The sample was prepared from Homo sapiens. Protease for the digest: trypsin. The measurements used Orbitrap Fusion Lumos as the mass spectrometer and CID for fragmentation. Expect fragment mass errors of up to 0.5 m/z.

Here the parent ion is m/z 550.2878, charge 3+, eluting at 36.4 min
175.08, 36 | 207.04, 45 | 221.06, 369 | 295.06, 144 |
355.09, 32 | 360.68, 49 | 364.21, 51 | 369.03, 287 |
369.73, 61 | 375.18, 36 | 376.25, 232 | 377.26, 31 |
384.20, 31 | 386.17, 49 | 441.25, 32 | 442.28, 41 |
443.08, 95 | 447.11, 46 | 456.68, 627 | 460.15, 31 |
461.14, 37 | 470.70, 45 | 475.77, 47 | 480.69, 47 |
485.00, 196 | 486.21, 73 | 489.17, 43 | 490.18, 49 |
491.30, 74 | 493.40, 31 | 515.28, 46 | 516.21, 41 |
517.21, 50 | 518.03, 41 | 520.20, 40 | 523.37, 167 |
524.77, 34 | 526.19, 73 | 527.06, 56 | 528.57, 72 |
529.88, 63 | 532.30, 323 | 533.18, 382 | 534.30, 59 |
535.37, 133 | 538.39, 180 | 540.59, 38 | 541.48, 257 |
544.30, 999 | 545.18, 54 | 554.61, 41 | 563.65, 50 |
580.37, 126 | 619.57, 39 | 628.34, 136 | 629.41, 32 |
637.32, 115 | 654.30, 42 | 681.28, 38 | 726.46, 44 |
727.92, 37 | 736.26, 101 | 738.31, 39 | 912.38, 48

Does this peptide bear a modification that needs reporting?
Yes - a TMT 6/10/11-plex tag on K14.

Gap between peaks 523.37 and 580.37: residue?
The peaks are 57.00 apart, matching glycine (G) with residue mass 57.02.

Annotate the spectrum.
376.25 → y1
377.26 → y1 iso1
456.68 → b9++
485.00 → b10++
523.37 → y2
535.37 → b11++
544.30 → precursor-H2O+++
580.37 → y3
628.34 → b13-H2O++
637.32 → b13++
681.28 → y4
738.31 → y5

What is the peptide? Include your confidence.
LHDSSGSQVGTGFK[TMT6plex] (0.98)

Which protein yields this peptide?
E3 SUMO-protein ligase RanBP2 (RANBP2, P49792), residues 1829 to 1842.

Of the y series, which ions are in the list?
y1, y2, y3, y4 and y5.

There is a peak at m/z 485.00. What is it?
The ion b10++ accounts for m/z 485.00: the first 10 residues (LHDSSGSQVG), charge 2+.